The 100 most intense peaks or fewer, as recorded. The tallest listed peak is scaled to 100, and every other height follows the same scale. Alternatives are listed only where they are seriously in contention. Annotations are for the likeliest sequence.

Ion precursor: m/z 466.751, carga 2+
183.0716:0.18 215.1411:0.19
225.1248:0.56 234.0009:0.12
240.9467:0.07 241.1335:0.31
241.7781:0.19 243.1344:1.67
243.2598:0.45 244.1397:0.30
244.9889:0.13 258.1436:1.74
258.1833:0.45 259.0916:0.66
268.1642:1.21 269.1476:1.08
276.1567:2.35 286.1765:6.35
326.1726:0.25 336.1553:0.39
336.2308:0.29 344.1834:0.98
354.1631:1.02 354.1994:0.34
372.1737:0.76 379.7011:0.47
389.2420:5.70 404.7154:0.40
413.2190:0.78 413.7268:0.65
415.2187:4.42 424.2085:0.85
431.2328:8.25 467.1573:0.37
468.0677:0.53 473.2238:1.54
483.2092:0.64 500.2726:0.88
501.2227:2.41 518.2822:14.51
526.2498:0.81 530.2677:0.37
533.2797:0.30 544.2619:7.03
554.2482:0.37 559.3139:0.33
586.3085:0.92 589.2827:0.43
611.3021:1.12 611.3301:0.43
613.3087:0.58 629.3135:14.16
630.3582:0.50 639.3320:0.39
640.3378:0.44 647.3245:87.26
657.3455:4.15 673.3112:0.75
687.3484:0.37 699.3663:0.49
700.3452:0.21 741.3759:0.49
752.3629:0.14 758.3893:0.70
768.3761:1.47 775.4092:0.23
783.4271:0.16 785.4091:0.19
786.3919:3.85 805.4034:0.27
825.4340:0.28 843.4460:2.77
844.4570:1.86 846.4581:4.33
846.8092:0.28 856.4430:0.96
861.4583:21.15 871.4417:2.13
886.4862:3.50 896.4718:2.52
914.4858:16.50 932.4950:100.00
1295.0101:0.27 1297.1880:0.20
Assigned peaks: y2 +EK (276.1567), y3 +L (389.2420), y4 +E (518.2822), y5 +E (647.3245), y6 +K[hydroxyisobutyryl] (861.4583), y6^2 (431.2328), b2 +AK[hydroxyisobutyryl] (286.1765), b3 +E (415.2187), b4 +E (544.2619), b5 +L (657.3455), b6 +E (786.3919), y2-H2O (258.1436), y4-H2O (500.2726), y5-H2O (629.3135), y6-H2O (843.4460), b2-H2O (268.1642), b2-NH3 (269.1476), b4-H2O (526.2498), b5-H2O (639.3320), b6-H2O (768.3761), a2 (258.1833), a6 (758.3893), precursor (932.4950), internal EL-CO (215.1411), internal EL-H2O (225.1248), internal EL (243.1344), internal EE (259.0916), internal K[hydroxyisobutyryl]E-H2O (326.1726), internal K[hydroxyisobutyryl]E (344.1834), internal K[hydroxyisobutyryl]EE (473.2238), internal EELE (501.2227), internal K[hydroxyisobutyryl]EEL (586.3085), internal EL M+1 (244.1397), y6-H2O M+1 (844.4570)
Potential peptides:
1. AK[hydroxyisobutyryl]EELEK 90%
Modified residues: hydroxyisobutyrylation on K2 | Formula: C40H69N9O16 | Calculated monoisotopic mass: 931.4862 Da | Share of listed intensity explained: 86% | Cleavages seen: 6 of 6 | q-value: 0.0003 | Protein: MICOS complex subunit Mic60 (Immt, Q8CAQ8) | Position in protein: 297-303 | Protein's organism: Mus musculus | Order taken from the database: none

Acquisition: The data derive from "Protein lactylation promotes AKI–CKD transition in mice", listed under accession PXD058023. The sample material stems from Mus musculus. For digestion, trypsin was used. Spectrometer: timsTOF Pro. The software merged each recognised isotope cluster into one peak at charge 1.